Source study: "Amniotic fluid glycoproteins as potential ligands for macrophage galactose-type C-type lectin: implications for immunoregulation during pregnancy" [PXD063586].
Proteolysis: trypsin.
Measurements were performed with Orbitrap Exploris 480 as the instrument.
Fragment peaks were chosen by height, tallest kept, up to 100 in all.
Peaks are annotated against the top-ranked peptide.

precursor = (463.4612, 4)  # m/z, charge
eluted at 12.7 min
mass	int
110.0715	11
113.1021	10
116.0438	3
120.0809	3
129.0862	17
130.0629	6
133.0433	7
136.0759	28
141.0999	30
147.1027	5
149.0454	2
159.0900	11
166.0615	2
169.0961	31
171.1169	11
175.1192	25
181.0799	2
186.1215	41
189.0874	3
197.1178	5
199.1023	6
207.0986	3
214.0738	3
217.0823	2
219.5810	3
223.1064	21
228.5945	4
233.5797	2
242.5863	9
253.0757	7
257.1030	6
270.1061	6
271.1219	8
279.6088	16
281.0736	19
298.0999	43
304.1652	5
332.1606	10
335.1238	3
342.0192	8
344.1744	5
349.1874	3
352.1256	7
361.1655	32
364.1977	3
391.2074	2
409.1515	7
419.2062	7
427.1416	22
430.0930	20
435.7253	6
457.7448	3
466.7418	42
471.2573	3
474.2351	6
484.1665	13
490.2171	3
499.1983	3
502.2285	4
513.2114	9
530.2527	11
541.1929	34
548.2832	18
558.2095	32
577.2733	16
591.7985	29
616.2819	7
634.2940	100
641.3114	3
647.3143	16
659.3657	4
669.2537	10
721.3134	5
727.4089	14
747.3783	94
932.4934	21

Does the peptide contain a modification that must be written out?
Yes. To be listed: carbamidomethylation on C1 and carbamidomethylation on K9.

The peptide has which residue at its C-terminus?
Residue: arginine (R).

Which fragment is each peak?
175.12 is y1, 577.27 is y4, 634.29 is y5, 747.38 is y6, 932.49 is y7, 548.28 is y8^2, 591.80 is y9^2, 298.10 is b2, 427.14 is b3, 214.07 is b3^2, 484.17 is b4, 242.59 is b4^2, 335.12 is b6^2, 344.17 is y2-17, 616.28 is y5-18, 457.74 is y7-18^2, 647.31 is y10-17^2, 233.58 is b4-18^2, 133.04 is a1, 270.11 is a2, 189.09 is int DT-28, 217.08 is int DT, 349.19 is int YK(cam), 471.26 is int K(cam)IGD, 110.07 is H immonium, 136.08 is Y immonium, 159.09 is W immonium

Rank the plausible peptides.
C(cam)HEGGQSYK(cam)IGDTWR
Match confidence: highly likely, 90%